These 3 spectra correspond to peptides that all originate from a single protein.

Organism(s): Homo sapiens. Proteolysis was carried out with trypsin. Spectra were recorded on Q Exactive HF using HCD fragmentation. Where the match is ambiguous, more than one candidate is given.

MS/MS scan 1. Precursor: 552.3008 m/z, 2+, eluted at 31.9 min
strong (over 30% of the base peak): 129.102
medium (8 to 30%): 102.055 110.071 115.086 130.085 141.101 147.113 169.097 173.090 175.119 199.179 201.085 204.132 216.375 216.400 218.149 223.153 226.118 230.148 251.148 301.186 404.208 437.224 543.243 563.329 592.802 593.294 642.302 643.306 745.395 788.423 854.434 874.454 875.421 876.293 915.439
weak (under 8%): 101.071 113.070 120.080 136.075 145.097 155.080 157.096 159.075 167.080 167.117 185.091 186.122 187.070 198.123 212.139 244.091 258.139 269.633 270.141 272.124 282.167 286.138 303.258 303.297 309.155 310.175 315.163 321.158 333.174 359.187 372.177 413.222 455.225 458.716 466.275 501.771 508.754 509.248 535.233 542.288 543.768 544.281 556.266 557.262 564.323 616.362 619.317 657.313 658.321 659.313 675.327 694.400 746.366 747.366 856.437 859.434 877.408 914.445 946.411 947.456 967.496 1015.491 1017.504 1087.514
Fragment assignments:
ion	m/z
y1	147.113
y2	218.149
y3	333.174
y4	404.208
y6	616.362
y7	745.395
y8	874.454
y9^2+	501.771
b2	230.148
b3	359.187
y1-18	129.102
y1-17	130.085
y3-18	315.163
y8-18	856.437
b2-18	212.139
imm. E	102.055
Best hit: TKEELVADAK, probability 0.99

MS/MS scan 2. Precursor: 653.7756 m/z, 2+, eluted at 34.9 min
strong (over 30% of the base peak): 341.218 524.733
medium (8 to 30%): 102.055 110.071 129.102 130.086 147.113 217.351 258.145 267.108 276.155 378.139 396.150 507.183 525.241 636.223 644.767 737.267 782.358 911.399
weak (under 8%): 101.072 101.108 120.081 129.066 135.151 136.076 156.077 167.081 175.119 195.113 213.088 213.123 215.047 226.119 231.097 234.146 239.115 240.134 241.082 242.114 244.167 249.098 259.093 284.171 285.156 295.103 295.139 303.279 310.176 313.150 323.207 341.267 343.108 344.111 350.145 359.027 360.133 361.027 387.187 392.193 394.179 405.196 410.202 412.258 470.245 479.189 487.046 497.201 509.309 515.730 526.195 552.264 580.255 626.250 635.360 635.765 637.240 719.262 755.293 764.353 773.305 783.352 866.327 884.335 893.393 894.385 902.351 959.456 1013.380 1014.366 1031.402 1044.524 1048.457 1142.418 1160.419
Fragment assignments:
ion	m/z
y1	147.113
y2	276.155
y3	405.196
y4	552.264
y6	782.358
y7	911.399
y8	1048.457
y8^2+	524.733
b2	259.093
b3	396.150
b6	755.293
b6^2+	378.139
b7	902.351
b8	1031.402
b9	1160.419
y1-18	129.102
y1-17	130.086
y2-18	258.145
y3-18	387.187
y6-18	764.353
y7-18	893.393
y7-17	894.385
y8-18^2+	515.730
y9-18^2+	580.255
b2-18	241.082
b4-18	507.183
b5-18	636.223
b6-18	737.267
b7-18	884.335
b8-18	1013.380
b9-18	1142.418
a1	102.055
a2	231.097
precursor-18^2+	644.767
int EH-28	239.115
int EH-18	249.098
int EH	267.108
int HEET	497.201
imm. K	101.108
imm. H	110.071
imm. F	120.081
Best hit: EEHEETFEEK, probability 0.99

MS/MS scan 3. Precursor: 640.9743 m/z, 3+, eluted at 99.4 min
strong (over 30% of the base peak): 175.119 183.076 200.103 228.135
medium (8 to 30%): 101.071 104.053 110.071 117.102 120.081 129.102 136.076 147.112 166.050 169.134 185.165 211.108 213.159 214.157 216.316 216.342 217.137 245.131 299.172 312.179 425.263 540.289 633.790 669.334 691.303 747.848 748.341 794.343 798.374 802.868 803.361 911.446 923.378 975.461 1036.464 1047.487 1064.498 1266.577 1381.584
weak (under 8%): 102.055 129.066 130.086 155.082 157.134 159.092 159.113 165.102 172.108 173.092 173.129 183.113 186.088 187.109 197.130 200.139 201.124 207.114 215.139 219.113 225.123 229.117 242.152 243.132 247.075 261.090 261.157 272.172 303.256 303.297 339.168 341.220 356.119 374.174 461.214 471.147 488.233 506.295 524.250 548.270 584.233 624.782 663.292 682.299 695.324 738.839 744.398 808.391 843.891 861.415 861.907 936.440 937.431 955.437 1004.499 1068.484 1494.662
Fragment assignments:
ion	m/z
y1	175.119
y2	312.179
y3	425.263
y4	540.289
y5	669.334
y6	798.374
y7	911.446
y8	1064.498
y10	1266.577
y10^2+	633.790
y11	1381.584
y12	1494.662
y12^2+	747.848
y14^2+	861.415
b2	200.103
b3	299.172
y8-17	1047.487
y8-17^2+	524.250
y10-18^2+	624.782
y12-18^2+	738.839
y13-18^2+	802.868
y13-17^2+	803.361
b2-17	183.076
a2	172.108
int QV-28	200.139
int LD-28	201.124
int QL-28	214.157
int LE-28	215.139
int LE-18	225.123
int QV	228.135
int LD	229.117
int QL	242.152
int LE	243.132
int VQL	341.220
int SDH[Oxidation]	356.119
int DSDH[Oxidation]	471.147
imm. Q	101.071
imm. E	102.055
imm. H	110.071
Best hit: AQVQLDSDH[Oxidation]LEEDIHR, probability 0.90

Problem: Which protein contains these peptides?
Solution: Neurofilament medium polypeptide (NEFM, P07197).

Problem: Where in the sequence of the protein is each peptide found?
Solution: AQVQLDSDHLEEDIHR (169-184), TKEELVADAK (597-606), EEHEETFEEK (884-893).

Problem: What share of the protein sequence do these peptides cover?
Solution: Residues covered: 36; residues in the protein: 916; coverage: 4%.